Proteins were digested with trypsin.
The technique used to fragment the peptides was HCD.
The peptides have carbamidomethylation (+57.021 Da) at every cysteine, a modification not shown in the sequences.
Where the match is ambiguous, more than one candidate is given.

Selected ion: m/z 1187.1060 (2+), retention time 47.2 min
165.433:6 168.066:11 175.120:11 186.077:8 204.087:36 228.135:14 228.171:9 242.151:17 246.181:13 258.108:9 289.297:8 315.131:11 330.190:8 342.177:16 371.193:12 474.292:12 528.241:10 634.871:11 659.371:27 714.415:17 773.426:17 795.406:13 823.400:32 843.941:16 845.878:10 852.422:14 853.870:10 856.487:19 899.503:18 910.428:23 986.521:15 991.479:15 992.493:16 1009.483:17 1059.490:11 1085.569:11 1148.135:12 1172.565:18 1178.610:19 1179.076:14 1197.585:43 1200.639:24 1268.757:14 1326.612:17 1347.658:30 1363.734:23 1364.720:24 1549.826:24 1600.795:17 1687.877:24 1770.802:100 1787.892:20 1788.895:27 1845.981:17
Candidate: LQESEVHSVYTLNVNGQEVVK via the M+1 peak
How sure: moderate
Lower-ranked matches: LQESEVHSVYTLN(deam)VNGQEVVK (very low)
A deamidated peptide is hard to tell from a heavier isotope of the unmodified one.
Assigned peaks, taking the likeliest candidate: 228.171 = y2-H2O | 242.151 = b2 | 246.181 = y2 | 315.131 = GQE internal | 371.193 = b3 | 474.292 = y4 | 659.371 = y6 | 773.426 = y7 | 823.400 = b7 | 843.941 = y15^2 | 910.428 = b8 | 986.521 = y9 | 991.479 = b9-H2O | 992.493 = y18-H2O^2 | 1009.483 = b9 | 1172.565 = b10 | 1200.639 = y11 | 1363.734 = y12 | 1549.826 = y14